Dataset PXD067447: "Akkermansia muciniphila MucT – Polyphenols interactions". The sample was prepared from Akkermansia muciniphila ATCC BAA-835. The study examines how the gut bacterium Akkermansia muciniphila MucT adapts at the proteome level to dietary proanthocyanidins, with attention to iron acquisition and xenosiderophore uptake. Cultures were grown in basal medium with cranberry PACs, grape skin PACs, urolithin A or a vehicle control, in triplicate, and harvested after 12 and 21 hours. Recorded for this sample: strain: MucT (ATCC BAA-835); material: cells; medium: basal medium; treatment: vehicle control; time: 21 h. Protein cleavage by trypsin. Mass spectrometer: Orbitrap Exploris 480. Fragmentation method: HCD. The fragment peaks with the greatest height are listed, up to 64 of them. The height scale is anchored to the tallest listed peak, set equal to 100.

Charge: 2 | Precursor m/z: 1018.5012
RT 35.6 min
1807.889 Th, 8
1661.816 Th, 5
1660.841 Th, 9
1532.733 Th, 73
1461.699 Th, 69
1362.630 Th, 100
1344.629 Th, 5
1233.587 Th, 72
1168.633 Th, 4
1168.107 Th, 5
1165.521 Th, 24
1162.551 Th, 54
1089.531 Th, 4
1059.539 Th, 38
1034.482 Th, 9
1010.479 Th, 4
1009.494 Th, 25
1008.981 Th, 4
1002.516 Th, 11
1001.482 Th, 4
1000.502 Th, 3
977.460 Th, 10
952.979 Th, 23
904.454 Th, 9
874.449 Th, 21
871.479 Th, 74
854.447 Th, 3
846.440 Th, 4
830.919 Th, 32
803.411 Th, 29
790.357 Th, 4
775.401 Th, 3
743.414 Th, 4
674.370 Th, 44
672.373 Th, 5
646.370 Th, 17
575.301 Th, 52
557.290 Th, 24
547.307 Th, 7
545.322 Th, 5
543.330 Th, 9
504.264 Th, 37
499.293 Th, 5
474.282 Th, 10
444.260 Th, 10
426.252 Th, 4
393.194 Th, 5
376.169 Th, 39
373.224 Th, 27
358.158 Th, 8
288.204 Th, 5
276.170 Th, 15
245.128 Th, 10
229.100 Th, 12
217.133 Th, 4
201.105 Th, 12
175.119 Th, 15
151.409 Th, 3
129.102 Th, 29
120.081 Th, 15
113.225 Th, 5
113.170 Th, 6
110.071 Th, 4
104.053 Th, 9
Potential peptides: {"MPFKAVEACGMPQTAWLR": "very high"}
Mods: none; Formula: C91H142N24O23S3; Monoisotopic mass: 2034.9842 Da; Precursor mass error: +1.8 ppm; Share of listed intensity explained: 91%; Protein: 4-alpha-glucanotransferase (Amuc_1621, B2ULZ7); Organism: Akkermansia muciniphila; Precursor neutral mass: 2034.988 Da
Fragment matches: {"175.119": "y1", "288.204": "y2", "474.282": "y3", "545.322": "y4", "646.370": "y5", "871.479": "y7", "1002.516": "y8", "1059.539": "y9", "1162.551": "y10", "1233.587": "y11", "1362.630": "y12", "1461.699": "y13", "1532.733": "y14", "1660.841": "y15", "830.919": "y15^2+", "1807.889": "y16", "904.454": "y16^2+", "952.979": "y17^2+", "229.100": "b2", "376.169": "b3", "504.264": "b4", "575.301": "b5", "674.370": "b6", "803.411": "b7", "874.449": "b8", "977.460": "b9", "1034.482": "b10", "1165.521": "b11", "854.447": "y7-NH3", "1344.629": "y12-H2O", "358.158": "b3-H2O", "557.290": "b5-H2O", "201.105": "a2", "547.307": "a5", "1009.494": "prec-H2O^2+", "217.133": "internal PF-CO", "245.128": "internal PF", "276.170": "internal FK", "373.224": "internal PFK", "444.260": "internal PFKA", "543.330": "internal PFKAV", "672.373": "internal PFKAVE", "104.053": "imm. M", "120.081": "imm. F"}